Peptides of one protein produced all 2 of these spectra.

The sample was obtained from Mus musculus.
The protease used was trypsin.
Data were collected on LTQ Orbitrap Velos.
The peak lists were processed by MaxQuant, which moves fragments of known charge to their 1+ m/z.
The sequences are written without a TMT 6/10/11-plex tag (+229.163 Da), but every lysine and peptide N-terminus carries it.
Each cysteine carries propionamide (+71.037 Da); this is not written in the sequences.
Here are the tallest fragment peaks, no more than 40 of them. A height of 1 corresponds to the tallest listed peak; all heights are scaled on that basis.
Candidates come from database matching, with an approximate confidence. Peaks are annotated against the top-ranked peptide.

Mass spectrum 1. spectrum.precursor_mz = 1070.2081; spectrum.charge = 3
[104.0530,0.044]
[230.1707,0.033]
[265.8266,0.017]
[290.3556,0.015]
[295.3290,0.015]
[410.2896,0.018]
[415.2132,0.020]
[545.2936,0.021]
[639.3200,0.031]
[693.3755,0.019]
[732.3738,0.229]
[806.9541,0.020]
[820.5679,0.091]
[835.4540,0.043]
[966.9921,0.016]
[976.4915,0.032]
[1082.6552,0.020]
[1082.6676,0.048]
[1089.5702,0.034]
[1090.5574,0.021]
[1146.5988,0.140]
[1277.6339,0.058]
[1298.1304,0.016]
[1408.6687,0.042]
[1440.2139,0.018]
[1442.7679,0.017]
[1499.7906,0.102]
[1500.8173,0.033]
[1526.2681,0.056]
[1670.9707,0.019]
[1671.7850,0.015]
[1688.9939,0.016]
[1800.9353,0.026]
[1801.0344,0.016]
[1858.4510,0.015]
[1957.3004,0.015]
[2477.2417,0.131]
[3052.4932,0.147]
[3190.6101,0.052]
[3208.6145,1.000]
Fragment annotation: 820.5679 [y3 +SKK]; 1082.6552 [y5 +FD]; 693.3755 [y8++ +GMD]; 1442.7679 [y9 +G]; 1499.7906 [y10 +G]; 806.9541 [y11++ +L]; 835.4540 [y12++ +G]; 1800.9353 [y13 +M]; 2477.2417 [y19]; 732.3738 [b5]; 976.4915 [b7 +PF]; 1089.5702 [b8 +L]; 1146.5988 [b9 +G]; 1277.6339 [b10 +M]; 1408.6687 [b11 +M]; 3208.6145 [prec]; 104.0530 [immonium M]; 230.1707 [cleaved tag]
Candidates:
  TGQTDPFLGMMMGLGGGMDFDSKK - 99%

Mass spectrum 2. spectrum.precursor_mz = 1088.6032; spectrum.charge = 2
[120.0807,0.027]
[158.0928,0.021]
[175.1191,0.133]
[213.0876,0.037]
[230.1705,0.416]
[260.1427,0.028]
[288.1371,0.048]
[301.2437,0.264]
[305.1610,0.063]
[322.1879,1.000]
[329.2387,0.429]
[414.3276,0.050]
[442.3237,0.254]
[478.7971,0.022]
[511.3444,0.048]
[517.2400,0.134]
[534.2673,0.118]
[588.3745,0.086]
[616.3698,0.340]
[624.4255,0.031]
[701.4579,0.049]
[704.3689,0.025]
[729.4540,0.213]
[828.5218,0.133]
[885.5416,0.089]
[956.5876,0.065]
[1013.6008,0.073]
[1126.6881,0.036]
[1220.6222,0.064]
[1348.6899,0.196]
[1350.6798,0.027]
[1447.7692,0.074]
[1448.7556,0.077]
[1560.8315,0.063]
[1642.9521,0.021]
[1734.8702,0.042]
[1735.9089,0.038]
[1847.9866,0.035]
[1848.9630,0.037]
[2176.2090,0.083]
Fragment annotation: 175.1191 [y1 +R]; 322.1879 [y2 +F]; 534.2673 [y4 +PD]; 704.3689 [y6 +GI]; 1220.6222 [y12]; 1348.6899 [y14 +GA]; 1447.7692 [y15 +V]; 1560.8315 [y16 +L]; 1734.8702 [y17 +C]; 1847.9866 [y18 +I]; 329.2387 [b1 +V]; 442.3237 [b2 +I]; 616.3698 [b3 +C]; 729.4540 [b4 +L]; 828.5218 [b5 +V]; 885.5416 [b6 +G]; 956.5876 [b7 +A]; 1013.6008 [b8 +G]; 1126.6881 [b9 +I]; 1642.9521 [b15]; 158.0928 [y1-NH3]; 305.1610 [y2-NH3]; 517.2400 [y4-NH3]; 301.2437 [a1]; 414.3276 [a2]; 588.3745 [a3]; 701.4579 [a4]; 2176.2090 [prec]; 213.0876 [int(PD)]; 260.1427 [int(IC-CO)]; 288.1371 [int(IC)]; 120.0807 [immonium F]; 230.1705 [cleaved tag]
Candidates:
  VICLVGAGISTSAGIPDFR - 99%

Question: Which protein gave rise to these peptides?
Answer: NAD-dependent protein deacetylase sirtuin-2 (Sirt2, Q8VDQ8).

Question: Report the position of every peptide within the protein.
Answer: VICLVGAGISTSAGIPDFR (79-97), TGQTDPFLGMMMGLGGGMDFDSKK (290-313).

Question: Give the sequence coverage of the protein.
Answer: They account for 43 of the protein's 389 residues (11%).